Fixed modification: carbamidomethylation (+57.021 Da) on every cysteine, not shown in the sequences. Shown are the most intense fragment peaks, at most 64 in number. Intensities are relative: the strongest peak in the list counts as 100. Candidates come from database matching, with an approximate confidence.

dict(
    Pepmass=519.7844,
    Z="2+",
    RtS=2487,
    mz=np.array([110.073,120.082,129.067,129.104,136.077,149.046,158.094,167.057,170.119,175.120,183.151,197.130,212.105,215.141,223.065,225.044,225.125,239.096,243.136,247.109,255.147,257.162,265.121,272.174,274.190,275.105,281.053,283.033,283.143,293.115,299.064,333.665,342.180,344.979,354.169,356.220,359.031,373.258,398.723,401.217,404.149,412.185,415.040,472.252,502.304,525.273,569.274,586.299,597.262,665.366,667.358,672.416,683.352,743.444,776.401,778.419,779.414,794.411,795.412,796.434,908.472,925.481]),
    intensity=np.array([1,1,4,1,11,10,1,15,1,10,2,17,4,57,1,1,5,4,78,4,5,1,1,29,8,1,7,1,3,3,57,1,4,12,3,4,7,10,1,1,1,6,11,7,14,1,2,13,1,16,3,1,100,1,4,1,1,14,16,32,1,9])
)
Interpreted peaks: y1 at 175.120 | y2 at 272.174 | y3 at 401.217 | y4 at 472.252 | y5 at 586.299 | y6 at 683.352 | y6++ at 342.180 | y7 at 796.434 | y7++ at 398.723 | y8 at 925.481 | b2 at 243.136 | b3 at 356.220 | y1-NH3 at 158.094 | y2-NH3 at 255.147 | y5-NH3 at 569.274 | y6-NH3++ at 333.665 | y7-H2O at 778.419 | y7-NH3 at 779.414 | b2-H2O at 225.125 | a2 at 215.141 | internal PN at 212.105 | internal PNA at 283.143 | internal PNAE at 412.185
Call: IELPNAEPR 0.99
Modified residues: none | Elemental formula: C45H75N13O15 | Precursor error: +3.5 ppm | Matched intensity: 58% | Backbone bonds with an ion: 8 of 8 | Protein: Killer cell immunoglobulin-like receptor 2DL4 (KIR2DL4, Q99706) | Position in protein: 331-339 | Species: Homo sapiens | Precursor neutral mass: 1037.554 Da

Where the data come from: The sample originates from Homo sapiens. Precursors were fragmented using HCD.